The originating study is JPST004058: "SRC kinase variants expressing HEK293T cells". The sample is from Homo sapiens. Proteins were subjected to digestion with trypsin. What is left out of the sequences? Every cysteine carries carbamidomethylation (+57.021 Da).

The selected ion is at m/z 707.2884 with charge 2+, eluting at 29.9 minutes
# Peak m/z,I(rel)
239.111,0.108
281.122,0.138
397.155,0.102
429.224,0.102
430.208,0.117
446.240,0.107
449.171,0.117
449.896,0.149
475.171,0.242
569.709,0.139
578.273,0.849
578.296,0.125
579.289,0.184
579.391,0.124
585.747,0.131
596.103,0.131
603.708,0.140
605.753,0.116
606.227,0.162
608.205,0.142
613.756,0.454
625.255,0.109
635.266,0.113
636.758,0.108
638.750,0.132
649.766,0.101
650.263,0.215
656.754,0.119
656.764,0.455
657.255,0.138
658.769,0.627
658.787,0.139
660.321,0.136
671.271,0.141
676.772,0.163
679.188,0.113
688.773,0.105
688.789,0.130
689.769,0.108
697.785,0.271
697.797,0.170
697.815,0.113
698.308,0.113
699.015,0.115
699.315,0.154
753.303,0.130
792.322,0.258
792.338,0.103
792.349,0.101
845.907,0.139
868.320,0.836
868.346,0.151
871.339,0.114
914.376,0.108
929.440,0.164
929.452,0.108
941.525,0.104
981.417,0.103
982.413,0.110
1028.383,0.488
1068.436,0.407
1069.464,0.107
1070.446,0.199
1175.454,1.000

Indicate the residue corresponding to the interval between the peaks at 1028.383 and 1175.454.
Peak-to-peak difference 147.071; matches phenylalanine (F), residue mass 147.068.

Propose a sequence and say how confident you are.
- THFDYQFGY[Phospho]R - 95%

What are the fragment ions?
1175.454 → y8
1028.383 → y7
656.764 → y9^2+
475.171 → y3
239.111 → b2
792.338 → b6

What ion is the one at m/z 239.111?
At m/z 239.111 the ion is b2, which denotes the first 2 residues (TH), charge 1+.